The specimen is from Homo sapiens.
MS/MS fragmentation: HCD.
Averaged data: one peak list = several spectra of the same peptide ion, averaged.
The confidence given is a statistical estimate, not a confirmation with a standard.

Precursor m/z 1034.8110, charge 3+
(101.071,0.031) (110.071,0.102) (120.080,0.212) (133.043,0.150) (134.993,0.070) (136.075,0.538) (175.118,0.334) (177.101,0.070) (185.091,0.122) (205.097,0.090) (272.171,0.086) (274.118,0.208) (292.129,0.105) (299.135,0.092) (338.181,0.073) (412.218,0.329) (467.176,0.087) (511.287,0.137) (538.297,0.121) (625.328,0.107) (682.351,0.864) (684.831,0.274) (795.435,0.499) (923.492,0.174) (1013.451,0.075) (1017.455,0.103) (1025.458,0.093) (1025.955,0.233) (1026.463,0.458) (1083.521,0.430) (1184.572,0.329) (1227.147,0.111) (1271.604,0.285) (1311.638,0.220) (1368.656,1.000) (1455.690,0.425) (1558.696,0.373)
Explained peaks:
175.118 y1 +R
338.181 y2 +Y
538.297 y4 +SL
625.328 y5 +S
682.351 y6 +G
795.435 y7 +L
923.492 y8 +Q
1083.521 y9 +C(cam)
1184.572 y10 +T
1271.604 y11 +S
1368.656 y12 +P
684.831 y12^2+
1455.690 y13 +S
185.091 internal-PS
274.118 internal-LC(cam)
299.135 internal-PSN
412.218 internal-PSNL
467.176 internal-YSTD
511.287 internal-PSNLV
101.071 Q immonium
120.080 F immonium
133.043 C(cam) immonium
136.075 Y immonium
Potential peptides: {"FSYPSNLVYSTDLC(cam)SPSTC(cam)QLGSSLYR": 0.90}
Modifications: carbamidomethylation on C14 and carbamidomethylation on C19
Monoisotopic mass: 3101.4110 Da
Matched intensity: 76%